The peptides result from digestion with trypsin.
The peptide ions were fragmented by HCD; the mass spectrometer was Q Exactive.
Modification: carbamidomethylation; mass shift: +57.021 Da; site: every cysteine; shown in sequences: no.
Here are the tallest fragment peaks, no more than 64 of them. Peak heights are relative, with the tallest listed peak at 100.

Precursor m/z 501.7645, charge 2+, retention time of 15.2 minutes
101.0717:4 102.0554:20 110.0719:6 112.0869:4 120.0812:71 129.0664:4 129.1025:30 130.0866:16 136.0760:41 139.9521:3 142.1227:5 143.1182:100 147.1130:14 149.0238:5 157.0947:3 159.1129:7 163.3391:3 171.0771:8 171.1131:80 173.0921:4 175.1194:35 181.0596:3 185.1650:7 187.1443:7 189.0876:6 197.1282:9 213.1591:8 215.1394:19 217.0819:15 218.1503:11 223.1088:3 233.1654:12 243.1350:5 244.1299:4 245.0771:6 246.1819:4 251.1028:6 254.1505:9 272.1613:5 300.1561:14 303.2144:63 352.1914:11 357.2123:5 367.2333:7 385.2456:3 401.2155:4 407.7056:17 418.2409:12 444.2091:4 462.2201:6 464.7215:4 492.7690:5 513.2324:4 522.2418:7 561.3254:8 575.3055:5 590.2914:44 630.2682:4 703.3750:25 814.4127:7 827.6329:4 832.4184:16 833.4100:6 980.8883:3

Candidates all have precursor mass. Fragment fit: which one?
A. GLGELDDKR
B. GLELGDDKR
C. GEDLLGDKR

Answer: B
How many b and y ions match? 5 for A, 9 for B and 3 for C.

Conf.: 99%
Interpreted peaks: 143.12 a2+; 171.11 b2+; 303.21 y2+; 590.29 y5+; 175.12 y1+; 703.38 y6+; 102.06 imm. E; 215.14 int LE-CO; 407.71 y7-H2O++; 832.42 y7+; 300.16 b3+; 418.24 y3+; 352.19 y6++; 814.41 y7-H2O+; 272.16 a3+; 243.14 int LE; 244.13 int DK; 112.09 imm. R-NH3; 401.22 y3-NH3+